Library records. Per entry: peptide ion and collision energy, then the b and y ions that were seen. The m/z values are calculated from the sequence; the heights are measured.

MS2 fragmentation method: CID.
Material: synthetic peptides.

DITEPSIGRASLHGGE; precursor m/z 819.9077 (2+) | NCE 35
330.166 / 6 = b3, 399.162 / 18 = y4, 413.712 / 3 = y8^2, 442.223 / 4 = y9^2, 459.209 / 4 = b4, 498.765 / 3 = y10^2,
512.246 / 5 = y5, 542.281 / 3 = y11^2, 556.261 / 1 = b5, 564.288 / 1 = b11^2, 590.807 / 64 = y12^2, 599.278 / 7 = y6,
620.830 / 2 = b12^2, 643.293 / 2 = b6, 655.328 / 14 = y13^2, 670.315 / 8 = y7, 689.360 / 70 = b13^2, 705.852 / 54 = y14^2,
717.870 / 37 = b14^2, 746.381 / 33 = b15^2, 756.377 / 9 = b7, 762.394 / 54 = y15^2, 826.417 / 3 = y8, 883.438 / 31 = y9,
969.500 / 7 = b9, 996.522 / 6 = y10, 1040.537 / 9 = b10, 1083.554 / 6 = y11, 1127.569 / 10 = b11, 1180.607 / 100 = y12,
1240.653 / 39 = b12, 1309.650 / 7 = y13, 1377.712 / 2 = b13, 1410.697 / 5 = y14

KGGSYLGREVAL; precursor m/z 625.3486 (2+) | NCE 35
186.124 / 2 = b2, 203.139 / 3 = y2, 243.145 / 2 = b3, 302.207 / 1 = y3, 330.177 / 3 = b4, 332.177 / 8 = b7^2,
379.232 / 2 = y7^2, 410.227 / 3 = b8^2, 431.250 / 4 = y4, 460.764 / 5 = y8^2, 474.749 / 21 = b9^2, 493.241 / 8 = b5,
504.280 / 3 = y9^2, 524.283 / 49 = b10^2, 532.790 / 5 = y10^2, 559.801 / 100 = b11^2, 561.301 / 24 = y11^2, 587.351 / 7 = y5,
606.325 / 24 = b6, 644.373 / 34 = y6, 663.346 / 2 = b7, 757.457 / 31 = y7, 819.447 / 5 = b8, 920.520 / 19 = y8,
948.490 / 4 = b9, 1007.552 / 7 = y9, 1047.558 / 7 = b10, 1064.573 / 12 = y10, 1118.595 / 3 = b11, 1121.595 / 71 = y11

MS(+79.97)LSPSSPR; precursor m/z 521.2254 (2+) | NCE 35
175.119 / 4 = y1, 272.172 / 13 = y2, 299.046 / 7 = b2, 315.664 / 4 = y6^2, 359.204 / 6 = y3, 372.206 / 2 = y7^2,
412.130 / 9 = b3, 446.236 / 3 = y4, 455.705 / 3 = y8^2, 499.162 / 66 = b4, 543.289 / 100 = y5, 596.215 / 1 = b5,
630.321 / 39 = y6, 683.247 / 4 = b6, 743.405 / 13 = y7, 770.279 / 2 = b7, 867.332 / 3 = b8, 910.403 / 5 = y8

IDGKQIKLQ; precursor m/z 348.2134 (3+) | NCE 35
229.118 / 5 = b2, 388.255 / 1 = y3, 407.761 / 37 = y7^2, 448.782 / 1 = b8^2, 465.274 / 100 = y8^2, 501.340 / 2 = y4,
629.398 / 1 = y5

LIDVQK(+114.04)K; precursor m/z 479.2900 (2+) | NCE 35
227.175 / 20 = b2, 342.202 / 12 = b3, 366.206 / 3 = y5^2, 389.251 / 7 = y2, 422.748 / 26 = y6^2, 441.271 / 11 = b4,
517.309 / 14 = y3, 569.329 / 2 = b5, 616.378 / 13 = y4, 731.405 / 100 = y5, 811.467 / 3 = b6, 844.489 / 3 = y6

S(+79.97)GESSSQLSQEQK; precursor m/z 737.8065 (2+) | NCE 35
225.027 / 5 = b2, 275.171 / 9 = y2, 354.070 / 28 = b3, 404.214 / 17 = y3, 441.102 / 11 = b4, 528.134 / 4 = b5,
532.273 / 25 = y4, 561.275 / 13 = y10^2, 615.166 / 3 = b6, 619.305 / 100 = y5, 625.797 / 7 = y11^2, 654.307 / 3 = y12^2,
732.389 / 10 = y6, 856.308 / 32 = b8, 860.447 / 23 = y7, 943.340 / 6 = b9, 947.479 / 33 = y8, 1034.511 / 24 = y9,
1071.399 / 8 = b10, 1121.543 / 53 = y10, 1200.442 / 9 = b11, 1328.500 / 12 = b12

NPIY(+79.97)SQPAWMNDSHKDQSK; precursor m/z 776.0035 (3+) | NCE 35
325.187 / 6 = b3, 362.203 / 3 = y3, 415.212 / 5 = y7^2, 472.725 / 2 = y8^2, 477.230 / 6 = y4, 529.747 / 6 = y9^2,
568.217 / 8 = b4, 595.267 / 19 = y10^2, 605.325 / 6 = y5, 655.249 / 3 = b5, 688.307 / 19 = y11^2, 723.825 / 8 = y12^2,
742.384 / 10 = y6, 783.307 / 5 = b6, 829.416 / 6 = y7, 836.381 / 6 = y14^2, 861.343 / 2 = b14^2, 880.360 / 55 = b7,
925.390 / 5 = b15^2, 944.443 / 6 = y8, 951.397 / 5 = b8, 982.904 / 5 = b16^2, 1001.412 / 100 = y16^2, 1046.933 / 3 = b17^2,
1058.486 / 32 = y9, 1090.449 / 6 = b18^2, 1137.476 / 3 = b9, 1189.527 / 3 = y10, 1375.606 / 2 = y11

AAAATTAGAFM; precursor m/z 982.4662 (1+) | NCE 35
297.127 / 3 = y2, 368.164 / 4 = y3, 425.185 / 12 = y4, 487.251 / 6 = b6, 496.222 / 12 = y5, 558.288 / 13 = b7,
597.270 / 36 = y6, 615.310 / 17 = b8, 686.347 / 59 = b9, 698.318 / 10 = y7, 769.355 / 6 = y8, 833.415 / 100 = b10,
840.392 / 4 = y9, 911.429 / 10 = y10

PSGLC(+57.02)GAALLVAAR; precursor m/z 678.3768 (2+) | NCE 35
242.114 / 9 = b3, 246.156 / 3 = y2, 317.193 / 15 = y3, 355.198 / 13 = b4, 416.262 / 22 = y4, 501.282 / 7 = y10^2,
515.228 / 18 = b5, 529.346 / 28 = y5, 557.824 / 2 = y11^2, 572.250 / 6 = b6, 586.334 / 8 = y12^2, 629.850 / 4 = y13^2,
642.430 / 31 = y6, 643.287 / 18 = b7, 713.467 / 43 = y7, 714.324 / 18 = b8, 784.504 / 18 = y8, 827.408 / 11 = b9,
841.525 / 82 = y9, 940.492 / 13 = b10, 1001.556 / 100 = y10, 1039.560 / 11 = b11, 1110.598 / 4 = b12, 1114.640 / 10 = y11,
1171.662 / 32 = y12, 1181.635 / 3 = b13, 1258.694 / 10 = y13